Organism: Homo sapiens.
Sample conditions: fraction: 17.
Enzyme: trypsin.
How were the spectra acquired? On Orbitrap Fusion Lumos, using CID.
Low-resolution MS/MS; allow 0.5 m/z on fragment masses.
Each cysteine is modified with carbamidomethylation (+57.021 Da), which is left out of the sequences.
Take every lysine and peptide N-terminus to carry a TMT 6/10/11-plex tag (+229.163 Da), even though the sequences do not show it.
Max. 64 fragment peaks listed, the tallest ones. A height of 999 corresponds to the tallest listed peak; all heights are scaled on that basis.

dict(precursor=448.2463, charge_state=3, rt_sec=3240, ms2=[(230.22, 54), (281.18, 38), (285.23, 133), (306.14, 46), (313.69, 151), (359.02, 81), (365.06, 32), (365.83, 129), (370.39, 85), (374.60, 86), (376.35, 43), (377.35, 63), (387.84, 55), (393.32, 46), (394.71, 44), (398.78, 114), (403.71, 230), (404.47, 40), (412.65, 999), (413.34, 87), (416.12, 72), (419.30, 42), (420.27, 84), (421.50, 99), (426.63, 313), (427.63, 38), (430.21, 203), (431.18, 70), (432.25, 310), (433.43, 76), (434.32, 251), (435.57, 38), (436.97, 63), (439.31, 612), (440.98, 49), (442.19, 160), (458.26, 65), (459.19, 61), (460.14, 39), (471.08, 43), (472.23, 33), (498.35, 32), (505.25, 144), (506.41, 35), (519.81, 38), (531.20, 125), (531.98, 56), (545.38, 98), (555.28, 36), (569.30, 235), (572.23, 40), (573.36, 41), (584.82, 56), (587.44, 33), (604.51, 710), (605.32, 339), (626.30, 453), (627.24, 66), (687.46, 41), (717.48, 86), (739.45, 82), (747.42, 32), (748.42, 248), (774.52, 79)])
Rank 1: FQVLGPCHR (0.99)
Formula: C57[13C]4H96N17[15N]O14S
Theoretical neutral mass: 1341.7179 Da
Bonds covered: 6 of 8
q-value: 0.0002
Species: Homo sapiens
Observed mass: 1341.717 Da
Residues whose order the peaks leave open: P6-H8
Peak annotations:
285.23  y_4^2
313.69  y_5^2
370.39  y_6^2
377.35  b_1
505.25  b_2
506.41  b_2+i
569.30  y_4
584.82  b_8^2
604.51  b_3
605.32  b_3+i
626.30  y_5
627.24  y_5+i
717.48  b_4
739.45  y_6
774.52  b_5